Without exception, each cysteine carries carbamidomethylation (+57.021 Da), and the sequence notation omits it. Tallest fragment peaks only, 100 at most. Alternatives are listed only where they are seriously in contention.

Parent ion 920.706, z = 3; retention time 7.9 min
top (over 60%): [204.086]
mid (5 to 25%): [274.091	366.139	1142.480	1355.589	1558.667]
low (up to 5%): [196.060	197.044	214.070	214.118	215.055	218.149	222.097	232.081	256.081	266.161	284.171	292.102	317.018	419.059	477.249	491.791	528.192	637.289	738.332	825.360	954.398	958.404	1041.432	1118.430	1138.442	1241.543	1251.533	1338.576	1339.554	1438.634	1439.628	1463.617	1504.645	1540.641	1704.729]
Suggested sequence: NVTSESTCCVAK carrying about 1404 Da of N-glycan of unsettled composition, taking the precursor as the M+1 isotope peak (confidence 90%)
Fragment ions: 218.149 -> y2, 477.249 -> y4, 738.332 -> y6, 825.360 -> y7, 954.398 -> y8, 1041.432 -> y9, 1142.480 -> y10, 1241.543 -> y11, 214.118 -> b2, 1138.442 -> b10, 204.086 -> HexNAc, 366.139 -> HexHexNAc, 528.192 -> Hex2HexNAc, 1355.589 -> Y0, 1558.667 -> Y1, 1704.729 -> Y1+Fuc

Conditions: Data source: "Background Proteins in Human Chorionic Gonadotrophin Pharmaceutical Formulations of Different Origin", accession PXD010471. Organism: Homo sapiens. Protease for the digest: trypsin. These are HCD spectra acquired on Q Exactive.